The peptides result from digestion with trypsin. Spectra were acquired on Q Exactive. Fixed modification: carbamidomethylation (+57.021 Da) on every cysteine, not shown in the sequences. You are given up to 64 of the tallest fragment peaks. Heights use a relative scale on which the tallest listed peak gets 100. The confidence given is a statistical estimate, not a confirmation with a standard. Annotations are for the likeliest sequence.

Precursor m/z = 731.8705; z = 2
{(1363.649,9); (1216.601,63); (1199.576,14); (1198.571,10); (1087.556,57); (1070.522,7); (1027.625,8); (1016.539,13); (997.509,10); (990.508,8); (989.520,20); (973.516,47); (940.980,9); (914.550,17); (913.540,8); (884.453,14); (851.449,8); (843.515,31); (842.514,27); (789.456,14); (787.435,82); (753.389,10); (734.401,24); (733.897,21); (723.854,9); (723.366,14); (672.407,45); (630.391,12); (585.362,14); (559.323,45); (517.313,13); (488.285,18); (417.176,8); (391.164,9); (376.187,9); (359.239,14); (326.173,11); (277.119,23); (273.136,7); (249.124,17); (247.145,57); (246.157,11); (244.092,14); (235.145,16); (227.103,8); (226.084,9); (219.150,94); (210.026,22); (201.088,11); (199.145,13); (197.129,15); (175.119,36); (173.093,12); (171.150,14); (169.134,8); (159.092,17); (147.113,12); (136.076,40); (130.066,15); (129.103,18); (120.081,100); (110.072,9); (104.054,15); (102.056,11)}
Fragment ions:
102.056,imm E
120.081,imm F
159.092,imm W
173.093,internal-AE-CO
175.119,y1
201.088,internal-AE
219.150,a2
226.084,internal-EN-H2O
244.092,internal-EN
246.157,y2
247.145,b2
249.124,internal-FE-CO
277.119,internal-FE
359.239,y3
376.187,b3
391.164,internal-FEN
488.285,y4
559.323,y5
672.407,y6
723.366,precursor-NH3^2
787.435,y7
973.516,y8
1070.522,y9-NH3
1087.556,y9
1199.576,b10-H2O
1216.601,y10
Leading candidate: VFENWDLAELAR 99%
Formula: C67H99N17O20
Calculated monoisotopic mass: 1461.7252 Da
Error: +0.8 ppm
Matched intensity: 61%
Cleavages seen: 10 of 11
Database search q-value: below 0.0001